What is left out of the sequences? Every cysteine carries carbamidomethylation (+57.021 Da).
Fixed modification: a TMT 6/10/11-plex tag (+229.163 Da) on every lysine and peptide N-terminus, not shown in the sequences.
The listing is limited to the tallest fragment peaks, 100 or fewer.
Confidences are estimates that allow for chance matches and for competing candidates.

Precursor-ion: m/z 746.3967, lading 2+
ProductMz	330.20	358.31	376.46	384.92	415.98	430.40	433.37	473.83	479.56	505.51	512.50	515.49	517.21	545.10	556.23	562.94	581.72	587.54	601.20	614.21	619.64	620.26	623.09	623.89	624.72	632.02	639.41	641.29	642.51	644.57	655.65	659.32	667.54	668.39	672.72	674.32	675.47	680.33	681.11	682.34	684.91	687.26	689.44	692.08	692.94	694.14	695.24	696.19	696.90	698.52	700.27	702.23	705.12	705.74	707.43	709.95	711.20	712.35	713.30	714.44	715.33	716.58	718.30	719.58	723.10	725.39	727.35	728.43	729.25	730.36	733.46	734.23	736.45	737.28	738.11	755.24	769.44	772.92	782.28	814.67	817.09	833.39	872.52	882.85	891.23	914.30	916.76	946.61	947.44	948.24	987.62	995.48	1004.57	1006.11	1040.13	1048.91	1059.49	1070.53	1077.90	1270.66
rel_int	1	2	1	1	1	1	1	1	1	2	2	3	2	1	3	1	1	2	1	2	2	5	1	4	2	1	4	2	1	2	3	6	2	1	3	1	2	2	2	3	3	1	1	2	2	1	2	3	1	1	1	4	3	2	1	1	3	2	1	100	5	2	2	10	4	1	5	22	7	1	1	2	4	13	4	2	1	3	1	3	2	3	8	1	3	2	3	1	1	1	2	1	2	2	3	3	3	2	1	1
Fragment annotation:
737.28,p-H2O++
719.58,b4
872.52,y6
659.32,y4
620.26,b3
702.23,b4-NH3
1059.49,b7
833.39,b5
ID: QM(+15.99)DVNPEGK
Match probability: 99%
PTMs: oxidation on M2 | Chemical formula: C57[13C]8H108N14[15N]2O21S | Monoisotopic mass: 1490.7805 Da | Bonds covered: 4 of 8 | Species: Rattus norvegicus | Neutral mass: 1490.779 Da | Specificity: one end was not made by the enzyme

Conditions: The biological source of the sample is Rattus norvegicus. Recorded for this sample: strain: Han Wistar (RjHan:WI); time: 12 weeks on diet; diet: CDAA and CSAA animals mixed in one TMT plex. Protease for the digest: trypsin. For these measurements the instrument was Orbitrap Fusion Lumos and fragmentation was done by CID. Low-resolution MS/MS; allow 0.5 m/z on fragment masses.